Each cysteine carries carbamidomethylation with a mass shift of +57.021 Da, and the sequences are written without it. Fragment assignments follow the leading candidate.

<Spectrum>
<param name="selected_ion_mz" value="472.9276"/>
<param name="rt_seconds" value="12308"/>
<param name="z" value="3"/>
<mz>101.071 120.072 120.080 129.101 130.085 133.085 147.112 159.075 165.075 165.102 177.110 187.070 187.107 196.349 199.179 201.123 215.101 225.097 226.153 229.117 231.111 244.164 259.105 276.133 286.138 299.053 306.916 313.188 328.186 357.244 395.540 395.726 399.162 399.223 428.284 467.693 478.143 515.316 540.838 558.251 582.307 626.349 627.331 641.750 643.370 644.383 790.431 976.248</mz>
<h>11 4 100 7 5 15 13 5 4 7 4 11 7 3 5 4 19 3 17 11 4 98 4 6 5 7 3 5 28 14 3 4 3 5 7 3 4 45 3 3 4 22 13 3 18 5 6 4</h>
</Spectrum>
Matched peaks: 147.112 [y1 +K]; 244.164 [y2 +P]; 357.244 [y3 +L]; 428.284 [y4 +A]; 515.316 [y5 +S]; 643.370 [y6 +Q]; 395.726 [y7^2 +F]; 215.101 [b2 +VD]; 328.186 [b3 +L]; 627.331 [b6 +LGE]; 129.101 [y1-H2O]; 130.085 [y1-NH3]; 226.153 [y2-H2O]; 626.349 [y6-NH3]; 313.188 [y6-H2O^2]; 187.107 [a2]; 159.075 [internal SA]; 187.070 [internal GE]; 201.123 [internal DL-CO]; 229.117 [internal DL]; 276.133 [internal FQ]; 399.223 [internal DLLG]; 101.071 [imm Q]; 120.080 [imm F]
Candidate: VDLLGEFQSALPK
How sure: 0.99
Competing matches: none
Formula: C65H105N15O20; Theoretical neutral mass: 1415.7660 Da; Matched intensity: 81%; Species: Homo sapiens; Precursor neutral mass: 1415.761 Da

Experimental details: Sample organism: Homo sapiens. Conditions of this sample: material: colorectal tissue, microdissected cells (FFPE); clinical group: adenoma. The proteins underwent trypsin digestion. For these spectra the fragmentation method was HCD.